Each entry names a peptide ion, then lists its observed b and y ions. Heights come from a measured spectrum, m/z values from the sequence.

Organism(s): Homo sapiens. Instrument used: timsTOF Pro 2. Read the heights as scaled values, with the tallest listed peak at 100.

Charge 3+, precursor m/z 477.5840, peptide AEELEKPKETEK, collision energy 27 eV
(330.130, 31)(b3) (494.769, 57)(y8++) (615.832, 100)(y10++)
(634.341, 42)(y5) (680.354, 68)(y11++) (731.393, 28)(y6)

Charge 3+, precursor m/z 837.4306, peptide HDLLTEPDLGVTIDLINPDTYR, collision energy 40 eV
(366.177, 56)(b3) (439.230, 94)(y3) (461.219, 59)(b8++)
(479.261, 58)(b4) (517.761, 100)(b9++) (546.272, 82)(b10++)
(554.257, 55)(y4) (580.309, 37)(b5) (610.320, 77)(y10++)
(646.330, 73)(b12++) (651.310, 60)(y5) (702.872, 69)(b13++)
(709.352, 46)(b6) (738.888, 62)(y13++) (760.386, 57)(b14++)
(765.353, 53)(y6) (816.928, 57)(b15++) (878.437, 58)(y7)
(921.431, 32)(b8) (991.521, 44)(y8) (1016.515, 42)(y18++)
(1034.515, 55)(b9) (1036.531, 43)(b19++) (1091.537, 95)(b10)
(1106.548, 65)(y9) (1190.605, 45)(b11) (1219.632, 38)(y10)
(1291.653, 56)(b12) (1320.679, 24)(y11) (1419.748, 25)(y12)
(1519.764, 42)(b14)

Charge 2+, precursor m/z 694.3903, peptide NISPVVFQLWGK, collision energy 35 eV
(228.134, 93)(b2) (315.166, 73)(b3) (390.214, 62)(y3)
(503.298, 51)(y4) (631.356, 98)(y5) (778.425, 100)(y6)
(877.493, 89)(y7) (976.561, 41)(y8) (1073.614, 71)(y9)
(1160.646, 62)(y10)

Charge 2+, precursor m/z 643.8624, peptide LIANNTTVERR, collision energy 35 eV
(331.220, 42)(y2) (526.298, 43)(b5) (660.379, 100)(y5)
(761.426, 40)(y6) (875.469, 46)(y7) (1060.549, 39)(y9)
(1112.606, 49)(b10)

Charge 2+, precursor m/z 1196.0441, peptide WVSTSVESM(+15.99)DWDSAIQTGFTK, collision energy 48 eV
(395.229, 77)(y3) (452.250, 66)(y4) (660.335, 86)(b6)
(681.357, 100)(y6) (789.378, 24)(b7) (1023.445, 42)(b9)

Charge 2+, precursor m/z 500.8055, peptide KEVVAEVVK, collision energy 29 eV
(246.181, 47)(y2) (357.213, 56)(b3) (456.282, 42)(b4)
(474.292, 25)(y4) (527.319, 32)(b5) (545.329, 47)(y5)
(644.398, 50)(y6) (656.361, 58)(b6) (743.466, 36)(y7)
(755.430, 46)(b7) (854.498, 35)(b8) (872.509, 100)(y8)

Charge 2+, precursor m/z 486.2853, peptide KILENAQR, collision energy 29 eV
(303.178, 50)(y2) (484.313, 66)(b4) (488.258, 58)(y4)
(617.300, 53)(y5) (730.384, 100)(y6) (843.468, 38)(y7)

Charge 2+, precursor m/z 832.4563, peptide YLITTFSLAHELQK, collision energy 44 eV
(275.171, 59)(y2) (277.155, 71)(b2) (388.255, 100)(y3)
(390.239, 65)(b3) (491.286, 57)(b4) (517.298, 75)(y4)
(592.334, 76)(b5) (654.357, 44)(y5) (725.394, 60)(y6)
(838.478, 92)(y7) (925.510, 77)(y8) (1010.556, 53)(b9)
(1072.579, 62)(y9) (1147.615, 47)(b10) (1173.626, 51)(y10)
(1274.674, 93)(y11) (1276.657, 54)(b11) (1387.758, 77)(y12)
(1389.741, 22)(b12)

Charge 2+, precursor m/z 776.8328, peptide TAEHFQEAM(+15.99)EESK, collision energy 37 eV
(492.230, 23)(y4) (586.262, 40)(b5) (710.303, 70)(y6)
(714.321, 100)(b6) (843.363, 78)(b7) (914.400, 33)(b8)
(967.404, 39)(y8) (1061.436, 43)(b9) (1114.472, 66)(y9)
(1190.478, 59)(b10) (1406.553, 51)(b12)